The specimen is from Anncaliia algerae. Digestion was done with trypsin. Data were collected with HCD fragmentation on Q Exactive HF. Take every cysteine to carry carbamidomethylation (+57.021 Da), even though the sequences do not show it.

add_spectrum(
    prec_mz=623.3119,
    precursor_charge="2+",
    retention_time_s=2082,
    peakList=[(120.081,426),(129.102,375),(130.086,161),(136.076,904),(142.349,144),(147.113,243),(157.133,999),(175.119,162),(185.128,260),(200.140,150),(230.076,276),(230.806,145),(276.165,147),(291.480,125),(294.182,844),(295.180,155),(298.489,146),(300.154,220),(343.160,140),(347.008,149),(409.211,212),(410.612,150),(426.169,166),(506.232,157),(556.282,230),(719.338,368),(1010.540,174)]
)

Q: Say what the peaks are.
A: 147.113 [y1 +K], 294.182 [y2 +F], 409.211 [y3 +D], 556.282 [y4 +F], 719.338 [y5 +Y], 185.128 [b2 +AL], 300.154 [b3 +D], 129.102 [y1-H2O], 130.086 [y1-NH3], 157.133 [a2], 230.076 [int(DN)], 343.160 [int(LDN)], 426.169 [int(YFD)], 120.081 [imm. F], 136.076 [imm. Y]

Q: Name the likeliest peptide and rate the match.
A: ALDNIYFDFK [99%]

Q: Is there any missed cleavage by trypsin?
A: None were missed.

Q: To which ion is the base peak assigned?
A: m/z 157.133 is identified as a2, representing the first 2 residues (AL), charge 1+, minus CO.

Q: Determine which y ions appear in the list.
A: y1, y2, y3, y4 and y5.

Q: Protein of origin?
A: Histone deacetylase interacting domain-containing protein (H312_01200, A0A059F2W9), residues 409 to 418.